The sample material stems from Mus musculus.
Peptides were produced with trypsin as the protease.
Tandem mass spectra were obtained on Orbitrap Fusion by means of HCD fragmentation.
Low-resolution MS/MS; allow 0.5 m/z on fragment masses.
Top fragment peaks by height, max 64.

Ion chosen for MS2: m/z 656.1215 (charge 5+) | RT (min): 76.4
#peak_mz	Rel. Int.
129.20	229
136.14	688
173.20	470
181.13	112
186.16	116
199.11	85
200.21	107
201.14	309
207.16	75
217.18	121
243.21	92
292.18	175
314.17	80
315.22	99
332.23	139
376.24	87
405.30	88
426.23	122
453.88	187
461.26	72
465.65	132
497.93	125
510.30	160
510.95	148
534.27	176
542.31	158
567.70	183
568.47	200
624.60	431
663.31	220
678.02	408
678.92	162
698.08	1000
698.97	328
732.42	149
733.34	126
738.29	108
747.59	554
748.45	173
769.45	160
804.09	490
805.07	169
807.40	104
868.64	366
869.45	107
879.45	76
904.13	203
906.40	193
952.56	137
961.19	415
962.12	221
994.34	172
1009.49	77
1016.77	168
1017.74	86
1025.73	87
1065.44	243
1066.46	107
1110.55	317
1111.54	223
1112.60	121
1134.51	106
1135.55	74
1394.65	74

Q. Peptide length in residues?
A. The peptide is 29 residues long.

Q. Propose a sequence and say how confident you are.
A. AKGGGYESEDAYQNAELVFLDIHNIHVMR
Match confidence: 0.99

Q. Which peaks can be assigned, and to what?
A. 129.20: b3++, 136.14: immonium Y, 186.16: b5++, 200.21: b2+, 314.17: b4+, 332.23: b7++, 405.30: y3+, 453.88: y7++, 497.93: b10++, 510.30: y8++, 534.27: b6+, 542.31: y4+, 567.70: y9++, 624.60: y10++, 663.31: b7+, 698.08: y11++, 732.42: b8-H2O+ or y18-H2O+++, 738.29: y18+++, 747.59: y12++, 769.45: y6+, 804.09: y13++, 868.64: y14++, 879.45: b9+, 904.13: y15++, 906.40: y7+, 961.19: y16++, 994.34: b10+, 1065.44: b11+, 1066.46: b11+ 13C, 1134.51: y9+, 1135.55: y9+ 13C, 1394.65: y11+

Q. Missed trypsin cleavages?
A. 1, located after K2.

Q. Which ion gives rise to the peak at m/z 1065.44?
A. The peak at m/z 1065.44 is assigned to b11+, which represents the first 11 residues (AKGGGYESEDA), charge 1+.

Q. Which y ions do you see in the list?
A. y3, y4, y6, y7, y8, y9, y10, y11, y12, y13, y14, y15, y16 and y18.